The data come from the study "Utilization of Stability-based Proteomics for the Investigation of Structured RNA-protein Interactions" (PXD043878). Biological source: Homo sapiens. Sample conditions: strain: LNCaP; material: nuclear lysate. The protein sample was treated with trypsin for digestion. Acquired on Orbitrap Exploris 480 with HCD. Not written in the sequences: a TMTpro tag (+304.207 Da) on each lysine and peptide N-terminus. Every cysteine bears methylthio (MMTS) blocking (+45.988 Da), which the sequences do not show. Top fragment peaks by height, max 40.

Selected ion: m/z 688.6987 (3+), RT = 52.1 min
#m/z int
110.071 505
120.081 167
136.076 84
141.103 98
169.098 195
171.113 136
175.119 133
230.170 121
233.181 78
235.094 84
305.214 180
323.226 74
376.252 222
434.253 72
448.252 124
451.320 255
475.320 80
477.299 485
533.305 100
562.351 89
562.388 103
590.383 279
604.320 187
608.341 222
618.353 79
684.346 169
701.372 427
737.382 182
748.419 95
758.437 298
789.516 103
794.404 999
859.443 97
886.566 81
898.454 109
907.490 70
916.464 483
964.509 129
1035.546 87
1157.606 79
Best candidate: ATMEGIGAIGGTPPAFNR
How sure: near certain, 99%
Mods: only the fixed ones | Calculated mass: 2063.0794 Da | Matched intensity: 64% | Cleavages seen: 13 of 17 | Protein's organism: Homo sapiens | Measured neutral mass: 2063.074 Da | Stretches of unproven order: G11-T12, P14-N17
Peaks accounted for: [(794.40, "b5"), (477.30, "b2"), (916.46, "y9"), (701.37, "y6"), (608.34, "b3"), (376.25, "b1"), (169.10, "internal PA"), (604.32, "y5"), (737.38, "b4"), (305.21, "intact tag"), (684.35, "y6-NH3"), (120.08, "imm F"), (171.11, "internal GI"), (175.12, "y1"), (964.51, "b7"), (898.45, "y9-H2O"), (141.10, "internal PA-CO"), (859.44, "y8"), (1035.55, "b8"), (1157.61, "y12"), (907.49, "b6")]